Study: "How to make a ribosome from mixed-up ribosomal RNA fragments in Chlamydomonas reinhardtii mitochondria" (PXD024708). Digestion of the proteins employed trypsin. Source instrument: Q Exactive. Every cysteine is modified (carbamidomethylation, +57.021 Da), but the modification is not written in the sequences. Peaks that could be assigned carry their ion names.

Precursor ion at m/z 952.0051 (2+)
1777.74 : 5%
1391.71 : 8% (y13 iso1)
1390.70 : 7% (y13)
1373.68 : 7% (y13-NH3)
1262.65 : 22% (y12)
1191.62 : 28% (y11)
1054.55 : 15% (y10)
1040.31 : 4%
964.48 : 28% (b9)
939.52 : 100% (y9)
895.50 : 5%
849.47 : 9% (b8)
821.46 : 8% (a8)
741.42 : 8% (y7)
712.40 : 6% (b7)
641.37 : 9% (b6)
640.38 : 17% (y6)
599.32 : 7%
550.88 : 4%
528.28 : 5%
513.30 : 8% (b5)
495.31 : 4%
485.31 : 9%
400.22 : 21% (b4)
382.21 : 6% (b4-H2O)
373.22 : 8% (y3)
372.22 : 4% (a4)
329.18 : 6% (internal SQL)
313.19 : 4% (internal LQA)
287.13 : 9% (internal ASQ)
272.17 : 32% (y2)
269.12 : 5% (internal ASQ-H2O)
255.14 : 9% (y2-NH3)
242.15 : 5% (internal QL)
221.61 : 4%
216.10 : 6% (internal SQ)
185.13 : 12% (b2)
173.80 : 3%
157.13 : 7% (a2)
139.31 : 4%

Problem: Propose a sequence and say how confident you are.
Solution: IASQLQAHDPTTGPLTPR
ID confidence: 99%

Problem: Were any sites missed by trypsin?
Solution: Zero.

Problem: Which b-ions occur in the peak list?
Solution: b2, b4, b5, b6, b7, b8 and b9.

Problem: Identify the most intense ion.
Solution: The peak at m/z 939.52 is y9: the last 9 residues (PTTGPLTPR), charge 1+.

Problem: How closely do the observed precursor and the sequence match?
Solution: m/z (calc) = 952.0052; error = -0.1 ppm.